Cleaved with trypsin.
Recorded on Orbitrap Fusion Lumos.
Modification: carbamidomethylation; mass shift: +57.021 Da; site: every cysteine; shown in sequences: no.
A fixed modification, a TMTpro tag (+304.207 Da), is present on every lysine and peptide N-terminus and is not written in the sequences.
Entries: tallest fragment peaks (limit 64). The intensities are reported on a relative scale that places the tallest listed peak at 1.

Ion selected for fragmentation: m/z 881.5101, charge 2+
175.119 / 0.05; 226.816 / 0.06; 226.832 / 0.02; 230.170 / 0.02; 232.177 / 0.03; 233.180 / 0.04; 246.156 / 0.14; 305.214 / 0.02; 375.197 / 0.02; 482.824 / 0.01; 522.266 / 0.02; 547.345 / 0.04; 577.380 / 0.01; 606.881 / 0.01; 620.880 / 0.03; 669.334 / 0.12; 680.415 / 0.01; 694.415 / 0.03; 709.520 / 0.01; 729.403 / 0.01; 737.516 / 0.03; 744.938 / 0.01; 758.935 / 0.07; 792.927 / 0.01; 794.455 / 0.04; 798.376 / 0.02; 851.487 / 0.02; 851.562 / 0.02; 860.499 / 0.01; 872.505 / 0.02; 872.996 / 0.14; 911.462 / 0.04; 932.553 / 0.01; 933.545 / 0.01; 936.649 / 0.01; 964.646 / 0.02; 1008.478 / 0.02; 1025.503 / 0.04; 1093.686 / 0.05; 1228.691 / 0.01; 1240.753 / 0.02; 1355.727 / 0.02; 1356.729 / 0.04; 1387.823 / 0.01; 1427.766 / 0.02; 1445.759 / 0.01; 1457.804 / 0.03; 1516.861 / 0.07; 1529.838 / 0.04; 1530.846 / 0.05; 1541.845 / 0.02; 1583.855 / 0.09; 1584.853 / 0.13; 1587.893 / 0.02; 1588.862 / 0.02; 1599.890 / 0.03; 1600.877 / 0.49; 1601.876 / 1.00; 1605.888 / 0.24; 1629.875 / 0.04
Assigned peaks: y1 (175.119) | y2 (246.156) | cleaved tag (305.214) | y3 (375.197) | y4 (522.266) | b4^2 (547.345) | b5^2 (620.880) | y5 (669.334) | b6^2 (694.415) | a1 (709.520) | b1 (737.516) | b7^2 (758.935) | b8^2 (794.455) | y6 (798.376) | b2 (851.562) | prec-H2O^2 (872.505) | prec-NH3^2 (872.996) | y7 (911.462) | a3 (936.649) | b3 (964.646) | y8-NH3 (1008.478) | y8 (1025.503) | b4 (1093.686) | b5 (1240.753) | b6 (1387.823) | b7 (1516.861) | b8 (1587.893)
Leading candidate: KNIEFFEAR
Conf.: firm, 99%
Chemical formula: C69[13C]14H130N16[15N]4O21 | Share of listed intensity explained: 30% | Bond coverage: 8 of 8 | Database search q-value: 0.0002 | Precursor neutral mass: 1761.006 Da | Residues the ladder does not order: none